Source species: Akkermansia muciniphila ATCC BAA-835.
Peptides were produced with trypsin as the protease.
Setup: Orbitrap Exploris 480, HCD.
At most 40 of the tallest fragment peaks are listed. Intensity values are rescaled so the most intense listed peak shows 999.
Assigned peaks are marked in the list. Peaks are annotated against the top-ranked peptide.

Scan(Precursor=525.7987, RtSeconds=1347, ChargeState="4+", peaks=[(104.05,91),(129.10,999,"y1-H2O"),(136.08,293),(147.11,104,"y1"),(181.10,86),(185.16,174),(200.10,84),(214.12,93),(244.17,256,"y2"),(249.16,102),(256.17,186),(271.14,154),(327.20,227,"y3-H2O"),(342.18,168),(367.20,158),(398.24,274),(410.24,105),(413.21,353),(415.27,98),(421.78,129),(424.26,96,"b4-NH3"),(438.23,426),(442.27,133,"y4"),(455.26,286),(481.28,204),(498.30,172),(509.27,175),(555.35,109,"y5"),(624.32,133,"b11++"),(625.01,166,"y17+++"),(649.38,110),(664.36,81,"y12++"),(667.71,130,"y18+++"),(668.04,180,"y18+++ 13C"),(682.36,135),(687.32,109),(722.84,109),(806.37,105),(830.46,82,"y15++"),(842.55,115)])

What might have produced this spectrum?
1. VKVNFGKTEEDVAKLPTPK (0.99)

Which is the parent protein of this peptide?
Glycosyl hydrolase (Amuc_1120, B2UR61), residues 309 to 327.

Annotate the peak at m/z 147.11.
For m/z 147.11, the assignment is y1: the last residue (K), charge 1+.